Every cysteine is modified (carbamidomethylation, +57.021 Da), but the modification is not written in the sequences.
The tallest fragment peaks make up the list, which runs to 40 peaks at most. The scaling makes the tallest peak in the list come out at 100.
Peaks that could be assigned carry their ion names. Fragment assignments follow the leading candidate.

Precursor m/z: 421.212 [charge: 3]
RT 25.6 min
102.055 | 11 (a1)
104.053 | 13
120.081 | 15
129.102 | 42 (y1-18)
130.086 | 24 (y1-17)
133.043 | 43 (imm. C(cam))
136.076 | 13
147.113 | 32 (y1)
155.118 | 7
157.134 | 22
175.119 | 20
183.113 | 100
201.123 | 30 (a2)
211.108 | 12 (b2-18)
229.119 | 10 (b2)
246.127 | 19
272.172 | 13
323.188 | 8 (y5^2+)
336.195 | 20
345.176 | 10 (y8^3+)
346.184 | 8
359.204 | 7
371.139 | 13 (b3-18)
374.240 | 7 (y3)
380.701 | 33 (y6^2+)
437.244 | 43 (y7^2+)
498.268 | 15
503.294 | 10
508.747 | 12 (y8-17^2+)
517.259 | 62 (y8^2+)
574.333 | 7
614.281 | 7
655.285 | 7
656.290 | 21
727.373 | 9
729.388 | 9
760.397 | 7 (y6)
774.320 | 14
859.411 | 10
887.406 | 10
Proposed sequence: EVCIDRDNLK (very strong, 99%)
Theoretical neutral mass: 1260.6132 Da
Share of listed intensity explained: 51%
Backbone bonds with an ion: 6 of 9
Species: Homo sapiens
Neutral mass: 1260.614 Da

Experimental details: The sample material stems from Homo sapiens. Sample details: strain: HEK293T; medium: DMEM with 10% fetal calf serum and 2 mM glutamine; method: Q Exactive, HCD, label-free. Peptides were generated by digestion with trypsin. Method used for fragmentation: HCD.